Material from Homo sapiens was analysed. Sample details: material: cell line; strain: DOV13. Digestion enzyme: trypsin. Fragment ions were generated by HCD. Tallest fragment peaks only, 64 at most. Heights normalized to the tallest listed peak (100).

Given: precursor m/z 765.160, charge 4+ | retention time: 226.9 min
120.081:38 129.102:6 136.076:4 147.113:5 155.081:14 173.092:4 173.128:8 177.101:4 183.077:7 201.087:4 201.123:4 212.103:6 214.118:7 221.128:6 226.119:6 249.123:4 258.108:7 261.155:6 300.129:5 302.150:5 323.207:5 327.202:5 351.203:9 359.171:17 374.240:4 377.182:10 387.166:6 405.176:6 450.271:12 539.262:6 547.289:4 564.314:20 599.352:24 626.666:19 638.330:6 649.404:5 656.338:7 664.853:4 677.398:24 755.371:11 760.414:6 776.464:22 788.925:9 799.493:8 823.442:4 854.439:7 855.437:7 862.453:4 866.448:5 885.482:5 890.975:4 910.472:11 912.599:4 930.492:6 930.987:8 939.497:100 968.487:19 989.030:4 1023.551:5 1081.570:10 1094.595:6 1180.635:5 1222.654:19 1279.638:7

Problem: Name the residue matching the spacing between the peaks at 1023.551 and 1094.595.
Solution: Delta = 71.044; match: alanine (A) (residue mass 71.037).

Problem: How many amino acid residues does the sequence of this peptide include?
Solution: 31 amino acid residues.

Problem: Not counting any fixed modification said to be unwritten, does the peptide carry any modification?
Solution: No, none.

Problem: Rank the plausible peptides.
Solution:
- EAGFPPGVVNIVPGFGPTVGAAISSHPQINK: 0.99

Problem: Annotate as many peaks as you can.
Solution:
147.113,y1
261.155,y2
374.240,y3
599.352,y5
823.442,y7
910.472,y8
1023.551,y9
1094.595,y10
1222.654,y12
760.414,y15++
788.925,y16++
862.453,y17++
890.975,y18++
939.497,y19++
626.666,y19+++
989.030,y20++
201.087,b2
258.108,b3
405.176,b4
755.371,b8
854.439,b9
968.487,b10
1081.570,b11
1180.635,b12
129.102,y1-H2O
930.492,y19-H2O++
930.987,y19-NH3++
183.077,b2-H2O
387.166,b4-H2O
173.092,a2
377.182,a4
155.081,internal-PG
173.128,internal-TV-CO
201.123,internal-TV
214.118,internal-VN
226.119,internal-PQ
302.150,internal-GFP
327.202,internal-VNI
351.203,internal-PPGV
359.171,internal-PGFG
450.271,internal-PPGVV
564.314,internal-PPGVVN
120.081,immonium F
855.437,b9 isotope

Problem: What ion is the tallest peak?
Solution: m/z: 939.497 | Ion: y19++ | Description: the last 19 residues (PGFGPTVGAAISSHPQINK), charge 2+

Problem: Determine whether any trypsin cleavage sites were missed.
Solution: None.

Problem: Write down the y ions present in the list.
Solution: y1, y2, y3, y5, y7, y8, y9, y10, y12, y15, y16, y17, y18, y19 and y20.